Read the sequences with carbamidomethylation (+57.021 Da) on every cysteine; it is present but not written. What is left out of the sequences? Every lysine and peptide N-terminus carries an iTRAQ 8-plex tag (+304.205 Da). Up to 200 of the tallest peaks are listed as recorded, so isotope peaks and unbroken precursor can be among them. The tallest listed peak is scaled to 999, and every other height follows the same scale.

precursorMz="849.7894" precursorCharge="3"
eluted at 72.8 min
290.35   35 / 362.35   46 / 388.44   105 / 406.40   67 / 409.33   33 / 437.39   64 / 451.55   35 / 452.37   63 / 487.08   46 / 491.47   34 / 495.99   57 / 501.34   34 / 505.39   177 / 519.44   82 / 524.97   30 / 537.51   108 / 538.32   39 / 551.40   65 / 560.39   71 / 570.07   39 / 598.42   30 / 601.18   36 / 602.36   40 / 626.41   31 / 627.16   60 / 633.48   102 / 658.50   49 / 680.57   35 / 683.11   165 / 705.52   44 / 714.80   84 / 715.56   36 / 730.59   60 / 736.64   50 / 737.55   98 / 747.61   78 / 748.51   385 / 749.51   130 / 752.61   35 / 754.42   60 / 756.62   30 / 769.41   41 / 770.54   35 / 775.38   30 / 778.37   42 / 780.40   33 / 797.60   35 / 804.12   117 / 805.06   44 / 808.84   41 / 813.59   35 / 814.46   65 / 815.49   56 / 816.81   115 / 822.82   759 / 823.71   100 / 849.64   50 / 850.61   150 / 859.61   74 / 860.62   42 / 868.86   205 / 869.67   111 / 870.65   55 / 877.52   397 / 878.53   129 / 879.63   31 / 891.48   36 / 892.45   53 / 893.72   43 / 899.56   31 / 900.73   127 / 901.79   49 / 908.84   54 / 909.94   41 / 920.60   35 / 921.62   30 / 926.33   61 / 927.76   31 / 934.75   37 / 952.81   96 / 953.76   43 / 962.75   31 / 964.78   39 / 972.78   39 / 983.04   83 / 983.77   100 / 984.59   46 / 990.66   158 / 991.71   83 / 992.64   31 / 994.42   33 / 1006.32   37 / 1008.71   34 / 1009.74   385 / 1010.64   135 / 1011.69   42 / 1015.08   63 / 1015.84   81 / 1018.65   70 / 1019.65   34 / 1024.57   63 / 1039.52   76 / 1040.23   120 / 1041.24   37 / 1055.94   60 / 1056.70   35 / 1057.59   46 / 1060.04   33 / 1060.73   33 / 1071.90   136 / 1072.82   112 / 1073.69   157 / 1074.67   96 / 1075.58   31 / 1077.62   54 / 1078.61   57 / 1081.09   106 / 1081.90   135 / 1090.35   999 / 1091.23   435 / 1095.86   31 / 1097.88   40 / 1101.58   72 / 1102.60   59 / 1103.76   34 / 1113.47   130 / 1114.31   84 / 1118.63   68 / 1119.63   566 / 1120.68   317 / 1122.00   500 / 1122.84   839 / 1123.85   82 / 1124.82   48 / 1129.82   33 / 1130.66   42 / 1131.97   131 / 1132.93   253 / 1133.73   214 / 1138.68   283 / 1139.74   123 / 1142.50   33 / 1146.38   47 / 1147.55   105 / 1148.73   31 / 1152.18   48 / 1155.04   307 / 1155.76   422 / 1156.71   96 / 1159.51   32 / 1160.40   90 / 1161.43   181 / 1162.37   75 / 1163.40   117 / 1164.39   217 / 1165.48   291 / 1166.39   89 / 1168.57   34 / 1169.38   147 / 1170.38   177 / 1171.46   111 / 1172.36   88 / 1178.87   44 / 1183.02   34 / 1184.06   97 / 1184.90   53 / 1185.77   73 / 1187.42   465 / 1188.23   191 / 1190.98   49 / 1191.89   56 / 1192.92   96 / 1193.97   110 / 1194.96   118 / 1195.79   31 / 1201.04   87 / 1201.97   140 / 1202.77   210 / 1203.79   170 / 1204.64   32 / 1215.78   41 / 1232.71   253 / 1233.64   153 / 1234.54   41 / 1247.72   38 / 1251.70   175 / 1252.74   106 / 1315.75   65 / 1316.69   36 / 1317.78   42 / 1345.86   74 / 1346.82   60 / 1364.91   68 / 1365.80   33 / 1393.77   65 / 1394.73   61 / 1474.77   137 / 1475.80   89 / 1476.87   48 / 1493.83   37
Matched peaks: y6+ at 1073.69, y6++ at 537.51, y7+ at 1202.77, y8+ at 1315.75, y12++ at 900.73, y15++ at 1071.90, b1+ at 406.40, b2+ at 519.44, b3+ at 633.48, b4+ at 748.51, b5+ at 877.52, b6+ at 990.66, b7+ at 1119.63, b8+ at 1232.71, b9+ at 1345.86, b10+ at 1474.77, b15++ at 1187.42, b2-H2O+ at 501.34, b7-H2O+ at 1101.58, y15+++ or y9++ at 714.80, b4+ iso1 at 749.51, b5+ iso1 at 878.53, b6+ iso1 at 991.71, y6+ iso1 at 1074.67, b7+ iso1 at 1120.68, y7+ iso1 at 1203.79, b8+ iso1 at 1233.64, y8+ iso1 at 1316.69, b9+ iso1 at 1346.82, b10+ iso1 at 1475.80
Matches:
1) TLNDELEIIEGM[Oxidation]KFDR (99%)
Mods: oxidation on M12
Molecular formula: C97[13C]14H183N27[15N]2O36S
Calculated monoisotopic mass: 2546.3512 Da
Error: -1.9 ppm
Matched intensity: 23%
Cleavages seen: 11 of 15
Precursor neutral mass: 2546.346 Da
Order taken from the database: G11-D15

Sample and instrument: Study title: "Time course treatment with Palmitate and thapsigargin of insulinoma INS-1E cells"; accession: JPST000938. Sample source (organism): Rattus rattus. Digestion protease: trypsin. Setup: LTQ Orbitrap Velos, CID. Fragments were measured at unit resolution, so match them within 0.5 m/z.